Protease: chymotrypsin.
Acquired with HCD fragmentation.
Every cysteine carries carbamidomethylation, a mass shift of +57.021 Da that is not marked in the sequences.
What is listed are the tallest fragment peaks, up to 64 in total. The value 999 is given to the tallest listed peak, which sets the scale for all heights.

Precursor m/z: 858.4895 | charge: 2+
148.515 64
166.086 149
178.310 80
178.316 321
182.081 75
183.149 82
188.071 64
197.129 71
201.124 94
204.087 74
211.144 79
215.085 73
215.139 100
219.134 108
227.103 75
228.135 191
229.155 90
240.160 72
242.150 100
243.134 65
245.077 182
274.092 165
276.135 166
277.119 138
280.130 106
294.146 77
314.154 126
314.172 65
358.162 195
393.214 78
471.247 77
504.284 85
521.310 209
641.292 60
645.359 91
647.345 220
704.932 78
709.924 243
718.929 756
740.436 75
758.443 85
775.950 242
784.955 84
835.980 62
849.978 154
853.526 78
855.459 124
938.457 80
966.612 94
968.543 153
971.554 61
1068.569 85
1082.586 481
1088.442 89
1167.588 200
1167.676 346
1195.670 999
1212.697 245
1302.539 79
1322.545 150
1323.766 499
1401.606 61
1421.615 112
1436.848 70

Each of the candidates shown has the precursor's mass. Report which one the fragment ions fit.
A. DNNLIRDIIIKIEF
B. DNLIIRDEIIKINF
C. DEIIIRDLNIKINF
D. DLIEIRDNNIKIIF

Answer C: DEIIIRDLNIKINF.

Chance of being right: 0.99
Ions assigned: 1195.67 = b10, 718.93 = b12 2+, 1323.77 = b11, 1082.59 = b9, 1167.68 = a10, 709.92 = b12-H2O 2+, 775.95 = b13 2+, 521.31 = y4, 358.16 = b3, 228.14 = int LN, 245.08 = b2, 849.98 = parent-NH3 2+, 968.54 = b8, 166.09 = y1, 855.46 = b7, 280.13 = y2, 215.14 = int EI-CO, 504.28 = y4-NH3, 393.21 = y3, 471.25 = b4, 740.44 = b6, 1436.85 = b12, 243.13 = int EI